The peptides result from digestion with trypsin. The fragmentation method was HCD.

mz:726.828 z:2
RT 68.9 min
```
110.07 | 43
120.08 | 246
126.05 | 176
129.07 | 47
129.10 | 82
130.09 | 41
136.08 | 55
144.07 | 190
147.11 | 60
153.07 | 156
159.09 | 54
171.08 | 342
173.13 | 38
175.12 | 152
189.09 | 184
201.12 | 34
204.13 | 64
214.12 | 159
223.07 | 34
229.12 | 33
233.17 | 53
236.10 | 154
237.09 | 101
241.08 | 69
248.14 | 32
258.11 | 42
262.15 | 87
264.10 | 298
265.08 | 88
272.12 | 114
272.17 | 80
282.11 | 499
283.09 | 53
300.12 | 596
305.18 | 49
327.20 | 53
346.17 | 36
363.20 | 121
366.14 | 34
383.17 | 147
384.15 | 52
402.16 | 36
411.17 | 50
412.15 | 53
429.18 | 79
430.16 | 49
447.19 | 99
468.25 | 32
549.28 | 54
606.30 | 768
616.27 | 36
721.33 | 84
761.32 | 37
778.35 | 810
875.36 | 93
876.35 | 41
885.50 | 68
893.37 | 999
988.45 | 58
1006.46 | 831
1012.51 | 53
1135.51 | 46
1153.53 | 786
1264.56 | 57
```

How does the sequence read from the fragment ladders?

Precursor neutral mass is 1451.641 Da (m/z 726.828, charge state 2+).

The y ions, taken from the C-terminus, build up from water plus a proton (19.018):
y1 175.12: +156.10 = R
y2 262.15: +87.03 = S
y3 363.20: +101.05 = T
y4 549.28: +186.08 = W
y5 606.30: +57.02 = G
y6 721.33: +115.03 = D
y7 778.35: +57.02 = G
y8 893.37: +115.02 = D
y9 1006.46: +113.09 = L/I
y10 1153.53: +147.07 = F
Subtracting the last y ion from MH+: 299.12 = an unresolved gap

b ions: N-terminus first, starting mass one proton (1.007):
b? 300.12: +299.11 = an unresolved gap
b? 447.19: +147.07 = F

What the steps support is {299.11}FLDGDGWTSR; they leave the rest open. Read L as L or I.

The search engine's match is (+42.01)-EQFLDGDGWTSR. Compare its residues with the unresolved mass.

The gap of 299.11 is (+42.01)-EQ, calculated 299.112.
The whole peptide comes to 1451.632 Da, against 1451.641 measured.

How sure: 0.90
Labelled peaks:
175.12,y(1)
262.15,y(2)
363.20,y(3)
549.28,y(4)
606.30,y(5)
721.33,y(6)
778.35,y(7)
893.37,y(8)
1006.46,y(9)
1153.53,y(10)
300.12,b(2)
447.19,b(3)
346.17,y(3)-NH3
761.32,y(7)-NH3
875.36,y(8)-H2O
876.35,y(8)-NH3
988.45,y(9)-H2O
1135.51,y(10)-H2O
1264.56,y(11)-NH3
282.11,b(2)-H2O
283.09,b(2)-NH3
429.18,b(3)-H2O
430.16,b(3)-NH3
144.07,a(1)
272.12,a(2)
171.08,int. TS-H2O
189.09,int. TS
201.12,int. LD-CO
229.12,int. LD
120.08,imm(F)
159.09,imm(W)